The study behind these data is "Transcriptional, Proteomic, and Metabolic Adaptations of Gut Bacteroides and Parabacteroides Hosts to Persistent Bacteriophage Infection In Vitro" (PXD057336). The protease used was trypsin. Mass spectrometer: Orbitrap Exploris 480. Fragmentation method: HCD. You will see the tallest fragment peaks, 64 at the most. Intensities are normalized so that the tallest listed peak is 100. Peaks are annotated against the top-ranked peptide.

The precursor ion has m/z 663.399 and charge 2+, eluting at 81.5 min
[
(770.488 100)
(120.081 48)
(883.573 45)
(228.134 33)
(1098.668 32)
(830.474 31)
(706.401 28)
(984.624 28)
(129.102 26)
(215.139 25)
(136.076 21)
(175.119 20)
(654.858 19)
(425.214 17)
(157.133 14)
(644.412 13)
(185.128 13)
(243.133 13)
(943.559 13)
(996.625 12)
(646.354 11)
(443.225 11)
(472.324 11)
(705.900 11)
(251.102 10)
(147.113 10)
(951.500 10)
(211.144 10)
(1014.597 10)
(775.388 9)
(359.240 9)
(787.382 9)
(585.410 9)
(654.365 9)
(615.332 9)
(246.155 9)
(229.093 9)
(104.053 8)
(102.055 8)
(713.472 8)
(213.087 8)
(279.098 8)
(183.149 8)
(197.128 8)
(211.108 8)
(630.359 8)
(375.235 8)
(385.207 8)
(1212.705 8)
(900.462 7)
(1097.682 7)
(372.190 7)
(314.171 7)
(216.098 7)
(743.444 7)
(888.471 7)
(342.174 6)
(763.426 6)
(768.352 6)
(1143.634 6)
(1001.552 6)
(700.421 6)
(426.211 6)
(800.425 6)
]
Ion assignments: y1+ 175.119, b2-NH3+ 211.108, b2+ 228.134, y2+ 246.155, b3+ 342.174, y3+ 359.240, b4-H2O+ 425.214, b4+ 443.225, y4+ 472.324, y5+ 585.410, y6+ 713.472, y7+ 770.488, y8+ 883.573, y9+ 984.624, y10+ 1098.668, y11+ 1212.705
Call: INNTIGQILLAR (99%)
Modified residues: none; Backbone bonds with an ion: 11 of 11; Observed mass: 1324.783 Da
Another precursor seems to contribute: IAEAISLINEVR (2+), giving b2+ 185.128, b3+ 314.171, b4+ 385.207, y5+ 630.359, y6+ 743.444, y7+ 830.474, y8+ 943.559, y9+ 1014.597, y10+ 1143.634